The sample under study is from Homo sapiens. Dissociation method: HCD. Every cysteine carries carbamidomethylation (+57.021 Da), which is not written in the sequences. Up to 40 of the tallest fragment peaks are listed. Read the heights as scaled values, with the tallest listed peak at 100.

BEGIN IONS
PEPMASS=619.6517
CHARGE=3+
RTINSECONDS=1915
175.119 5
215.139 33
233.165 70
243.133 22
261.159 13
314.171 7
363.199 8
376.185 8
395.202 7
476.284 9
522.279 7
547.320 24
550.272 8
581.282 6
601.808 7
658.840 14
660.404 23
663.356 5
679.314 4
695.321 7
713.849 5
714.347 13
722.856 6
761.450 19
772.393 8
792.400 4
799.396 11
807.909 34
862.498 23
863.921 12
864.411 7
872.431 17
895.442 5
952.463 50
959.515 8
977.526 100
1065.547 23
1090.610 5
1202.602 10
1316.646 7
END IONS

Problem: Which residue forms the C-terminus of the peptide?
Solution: Residue: arginine (R).

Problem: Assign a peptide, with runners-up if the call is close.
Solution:
- IEAVQNHIGSLNWGYR (very strong)

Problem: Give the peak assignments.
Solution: 175.119 is y1 | 215.139 is a2 | 243.133 is b2 | 314.171 is b3 | 395.202 is y3 | 581.282 is y4 | 601.808 is y10 2+ | 695.321 is y5 | 713.849 is y12-H2O 2+ | 714.347 is y12-NH3 2+ | 722.856 is y12 2+ | 772.393 is y13 2+ | 792.400 is b7 | 799.396 is y14-NH3 2+ | 807.909 is y14 2+ | 863.921 is y15-NH3 2+ | 872.431 is y15 2+ | 895.442 is y7 | 952.463 is y8 | 1065.547 is y9 | 1202.602 is y10 | 1316.646 is y11

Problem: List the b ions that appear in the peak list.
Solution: b2, b3 and b7.

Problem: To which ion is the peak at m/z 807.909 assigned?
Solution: m/z 807.909 represents y14 2+, namely the last 14 residues (AVQNHIGSLNWGYR), charge 2+.